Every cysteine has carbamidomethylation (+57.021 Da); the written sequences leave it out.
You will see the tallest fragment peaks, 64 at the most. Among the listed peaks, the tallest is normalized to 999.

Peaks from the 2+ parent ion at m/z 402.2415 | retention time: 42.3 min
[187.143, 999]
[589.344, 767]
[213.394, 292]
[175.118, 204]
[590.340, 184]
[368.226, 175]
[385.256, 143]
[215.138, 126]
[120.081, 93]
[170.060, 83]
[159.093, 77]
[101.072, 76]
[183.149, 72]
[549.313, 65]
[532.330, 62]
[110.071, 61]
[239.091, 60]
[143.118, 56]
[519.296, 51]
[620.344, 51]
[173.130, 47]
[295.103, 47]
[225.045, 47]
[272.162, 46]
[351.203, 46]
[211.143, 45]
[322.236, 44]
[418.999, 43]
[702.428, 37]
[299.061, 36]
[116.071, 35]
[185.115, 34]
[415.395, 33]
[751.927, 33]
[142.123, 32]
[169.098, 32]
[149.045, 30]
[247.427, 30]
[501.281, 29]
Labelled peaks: 120.081 (F immonium), 175.118 (y(1)+), 183.149 (PI-CO internal), 187.143 (a(2)+), 211.143 (PI internal), 215.138 (b(2)+), 272.162 (b(3)+), 368.226 (y(3)-NH3+), 385.256 (y(3)+), 532.330 (y(4)+), 589.344 (y(5)+), 702.428 (y(6)+)
Peptide matches: {"TLGFPIR": "99%"}
PTMs: none
Elemental formula: C38H62N10O9
Mass error: -2.1 ppm
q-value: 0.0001
Stretches of unproven order: P5-I6

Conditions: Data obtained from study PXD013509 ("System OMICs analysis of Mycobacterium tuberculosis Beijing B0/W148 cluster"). The biological source of the sample is Mycobacterium tuberculosis. Proteogenomic and multi-omics characterisation of Mycobacterium tuberculosis strain RUS_B0, a representative of the Beijing B0/W148 cluster, compared with reference strain H37Rv. Label-free proteomics of cultured cells was combined with genome and RNA-seq data to find expression differences, correct gene start sites and identify new genes; the H37Rv proteome came from a separate dataset. Recorded for this sample: material: cells; medium: Middlebrook 7H9 with OADC; extract: whole-cell lysate, in-gel trypsin digest. The peptides come from proteins digested with trypsin. Recorded on Q Exactive.